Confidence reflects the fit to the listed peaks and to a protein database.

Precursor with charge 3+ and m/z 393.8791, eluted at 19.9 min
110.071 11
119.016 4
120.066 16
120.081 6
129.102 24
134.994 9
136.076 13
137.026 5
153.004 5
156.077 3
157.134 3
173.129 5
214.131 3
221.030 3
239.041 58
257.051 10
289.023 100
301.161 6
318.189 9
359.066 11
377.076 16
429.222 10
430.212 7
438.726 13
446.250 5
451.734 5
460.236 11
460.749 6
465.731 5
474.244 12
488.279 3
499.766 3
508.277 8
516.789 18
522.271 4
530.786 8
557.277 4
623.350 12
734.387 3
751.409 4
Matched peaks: 120.07 -> y1, 623.35 -> y5, 751.41 -> y6, 214.13 -> b2, 301.16 -> b3, 429.22 -> b4, 557.28 -> b5, 438.73 -> b7^2, 474.24 -> b8^2, 530.79 -> b9^2, 734.39 -> y6-NH3, 430.21 -> b7-NH3^2, 465.73 -> b8-NH3^2, 522.27 -> b9-NH3^2, 136.08 -> Y immonium
Rank 1: RGSQQYRALT
Confidence: 99%
Mods: none; Chemical formula: C49H82N18O16; Theoretical neutral mass: 1178.6156 Da; Precursor mass error: -0.1 ppm; Explained intensity: 26%; Cleavages seen: 7 of 9; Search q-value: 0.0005; Order not shown by the fragments: R1-G2, Y6-R7

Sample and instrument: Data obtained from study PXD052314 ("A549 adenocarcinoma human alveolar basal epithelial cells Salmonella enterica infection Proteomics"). Species in the dataset: Escherichia coli and Homo sapiens. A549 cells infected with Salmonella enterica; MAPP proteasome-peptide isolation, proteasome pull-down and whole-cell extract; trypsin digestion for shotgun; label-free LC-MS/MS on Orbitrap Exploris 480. Sample conditions: strain: A549; material: cells. Digestion protocol: none (no protease). Spectra were acquired by HCD fragmentation; the instrument was Orbitrap Exploris 480.